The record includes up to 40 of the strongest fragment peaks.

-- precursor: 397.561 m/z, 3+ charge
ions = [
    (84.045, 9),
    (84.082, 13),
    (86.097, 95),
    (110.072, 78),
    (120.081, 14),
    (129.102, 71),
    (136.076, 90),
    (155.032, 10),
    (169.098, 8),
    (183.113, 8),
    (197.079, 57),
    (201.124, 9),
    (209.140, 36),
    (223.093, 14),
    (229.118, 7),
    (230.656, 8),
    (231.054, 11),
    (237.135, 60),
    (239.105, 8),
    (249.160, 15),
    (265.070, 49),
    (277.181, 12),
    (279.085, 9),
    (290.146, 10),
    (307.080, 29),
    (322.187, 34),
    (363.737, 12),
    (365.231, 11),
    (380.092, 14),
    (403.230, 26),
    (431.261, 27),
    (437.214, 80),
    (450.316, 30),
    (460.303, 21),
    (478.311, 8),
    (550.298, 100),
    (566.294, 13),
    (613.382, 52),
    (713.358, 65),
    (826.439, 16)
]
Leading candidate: HVKIYIDRF
Posterior probability: 99%
Intensity explained: 63%
Bonds covered: 6 of 8
Peak annotations:
mz,ion
550.298,y4
86.097,Imm-L/I
136.076,Imm-Y
437.214,y3
110.072,Imm-H
713.358,y5
237.135,b2
209.140,a2
322.187,y2
450.316,a4
460.303,b4-H2O
826.439,y6
120.081,Imm-F
84.082,Imm-K-NH3
365.231,b3
201.124,ID-CO internal
230.656,b4-H2O^2+
478.311,b4
229.118,ID internal

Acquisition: Species of origin: Homo sapiens. Experimental condition: extract: MHC class I immunoprecipitated peptides. The peptides were not produced by a protease digestion step. For these measurements the instrument was orbitrap.